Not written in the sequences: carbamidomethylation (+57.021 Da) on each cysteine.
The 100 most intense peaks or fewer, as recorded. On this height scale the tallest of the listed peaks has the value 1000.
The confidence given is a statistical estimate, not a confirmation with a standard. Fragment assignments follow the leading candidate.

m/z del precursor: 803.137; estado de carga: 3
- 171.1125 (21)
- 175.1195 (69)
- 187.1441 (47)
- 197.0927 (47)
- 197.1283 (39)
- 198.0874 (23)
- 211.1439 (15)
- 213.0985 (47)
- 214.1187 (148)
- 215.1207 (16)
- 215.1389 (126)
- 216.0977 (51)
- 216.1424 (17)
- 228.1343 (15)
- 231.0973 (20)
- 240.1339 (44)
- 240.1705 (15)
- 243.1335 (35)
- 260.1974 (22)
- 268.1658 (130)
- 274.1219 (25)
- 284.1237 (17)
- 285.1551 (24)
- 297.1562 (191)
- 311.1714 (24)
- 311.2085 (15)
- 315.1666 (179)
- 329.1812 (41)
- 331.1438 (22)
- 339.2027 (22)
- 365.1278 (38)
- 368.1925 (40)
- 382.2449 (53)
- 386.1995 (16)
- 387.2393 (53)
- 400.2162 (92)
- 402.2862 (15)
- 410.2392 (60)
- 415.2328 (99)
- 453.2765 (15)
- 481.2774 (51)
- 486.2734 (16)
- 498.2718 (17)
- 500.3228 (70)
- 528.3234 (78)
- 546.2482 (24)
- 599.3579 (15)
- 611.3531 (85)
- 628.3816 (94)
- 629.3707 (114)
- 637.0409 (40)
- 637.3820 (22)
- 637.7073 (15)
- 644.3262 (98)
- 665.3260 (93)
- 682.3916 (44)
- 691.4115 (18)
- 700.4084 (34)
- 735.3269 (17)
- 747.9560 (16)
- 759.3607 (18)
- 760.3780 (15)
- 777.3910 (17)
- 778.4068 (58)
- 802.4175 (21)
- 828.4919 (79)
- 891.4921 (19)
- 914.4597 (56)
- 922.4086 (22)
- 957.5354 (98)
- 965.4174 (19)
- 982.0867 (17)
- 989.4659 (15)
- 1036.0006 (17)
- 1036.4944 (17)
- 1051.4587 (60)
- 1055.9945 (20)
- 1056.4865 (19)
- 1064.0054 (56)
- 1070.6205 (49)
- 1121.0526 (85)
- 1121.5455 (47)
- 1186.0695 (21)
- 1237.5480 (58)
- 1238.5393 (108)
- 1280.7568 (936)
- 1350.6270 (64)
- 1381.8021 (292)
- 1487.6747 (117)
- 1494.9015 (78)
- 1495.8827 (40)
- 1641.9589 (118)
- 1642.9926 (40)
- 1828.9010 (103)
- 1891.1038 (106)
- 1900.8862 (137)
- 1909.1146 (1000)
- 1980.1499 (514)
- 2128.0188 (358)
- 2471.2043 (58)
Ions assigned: internal-GL (171.1125), y1 (175.1195), internal-TI-CO (187.1441), b2-NH3 (197.0927), internal-TI-H2O (197.1283), internal-NT-H2O (198.0874), internal-PL (211.1439), b2 (214.1187), b2 13C (215.1207), internal-TI (215.1389), internal-NT (216.0977), internal-TI 13C (216.1424), internal-LE (243.1335), internal-PGL (268.1658), b3-H2O (297.1562), internal-NTI-H2O (311.1714), b3 (315.1666), internal-NTI (329.1812), internal-IAPG (339.2027), internal-NTIA (400.2162), y3 (402.2862), b4-H2O (410.2392), internal-PGLF (415.2328), b5-H2O (481.2774), y5-NH3 (611.3531), y5 (628.3816), internal-PGLFLT (629.3707), y12-H2O++ (682.3916), y12++ (691.4115), y13++ (747.9560), y7 (828.4919), y8 (957.5354), y9 (1070.6205), y11 (1280.7568), y12 (1381.8021), y13 (1494.9015), y14 (1641.9589), y17-H2O (1891.1038), y17 (1909.1146), y18 (1980.1499)
Proposed peptides:
- VNTIAPGLFLTPLLESLPEKVR [99%]
Theoretical neutral mass: 2406.3886 Da | Explained intensity: 66% | Backbone bonds with an ion: 14 of 21 | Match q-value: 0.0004 | Measured neutral mass: 2406.389 Da | Residues the ladder does not order: V1-N2, P6-L8, P12-L13, S16-L17, P18-E19, K20-V21

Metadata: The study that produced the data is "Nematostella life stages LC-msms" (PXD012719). Sample source (organism): Nematostella vectensis. The digestion used trypsin. Tandem mass spectra were obtained on Q Exactive. Where isotope peaks gave a fragment's charge, it was converted to its singly charged m/z.